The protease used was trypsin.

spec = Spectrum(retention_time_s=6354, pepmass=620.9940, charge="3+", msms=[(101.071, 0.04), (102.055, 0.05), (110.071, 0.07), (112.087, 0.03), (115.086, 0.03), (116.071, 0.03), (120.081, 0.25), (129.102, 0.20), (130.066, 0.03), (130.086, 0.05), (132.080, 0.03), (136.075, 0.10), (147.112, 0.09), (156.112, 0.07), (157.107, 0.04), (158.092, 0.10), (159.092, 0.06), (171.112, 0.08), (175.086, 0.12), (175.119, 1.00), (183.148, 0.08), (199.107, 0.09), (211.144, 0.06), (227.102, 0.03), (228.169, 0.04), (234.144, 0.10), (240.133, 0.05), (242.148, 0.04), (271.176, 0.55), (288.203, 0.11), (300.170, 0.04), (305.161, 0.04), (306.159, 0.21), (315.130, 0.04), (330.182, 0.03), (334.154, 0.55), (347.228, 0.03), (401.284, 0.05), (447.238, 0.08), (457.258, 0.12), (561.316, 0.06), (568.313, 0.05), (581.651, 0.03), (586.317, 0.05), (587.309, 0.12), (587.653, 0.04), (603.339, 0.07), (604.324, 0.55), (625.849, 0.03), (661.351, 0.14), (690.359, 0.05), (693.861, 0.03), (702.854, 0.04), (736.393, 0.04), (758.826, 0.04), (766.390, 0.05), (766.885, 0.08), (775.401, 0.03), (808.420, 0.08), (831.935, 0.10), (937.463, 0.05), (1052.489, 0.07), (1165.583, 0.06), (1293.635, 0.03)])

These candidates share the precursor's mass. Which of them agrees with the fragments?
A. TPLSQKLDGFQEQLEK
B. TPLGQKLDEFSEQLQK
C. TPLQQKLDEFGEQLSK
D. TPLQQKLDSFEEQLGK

Option C. The counts of b and y ions that match are 4 for A, 4 for B, 13 for C and 8 for D.

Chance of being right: 99%
What each peak is: {"imm. Q": 101.071, "imm. E": 102.055, "imm. F": 120.081, "y1-H2O": 129.102, "y1-NH3": 130.086, "y1": 147.112, "a2": 171.112, "b2": 199.107, "y2": 234.144, "int GEQ": 315.130, "y3": 347.228, "b5": 568.313, "y5-H2O": 586.317, "y5-NH3": 587.309, "y5": 604.324, "y6": 661.351, "y12-NH3²⁺": 702.854, "y13-H2O²⁺": 766.390, "y13-NH3²⁺": 766.885, "y13²⁺": 775.401, "y7": 808.420, "y14²⁺": 831.935, "y8": 937.463, "y9": 1052.489, "y10": 1165.583}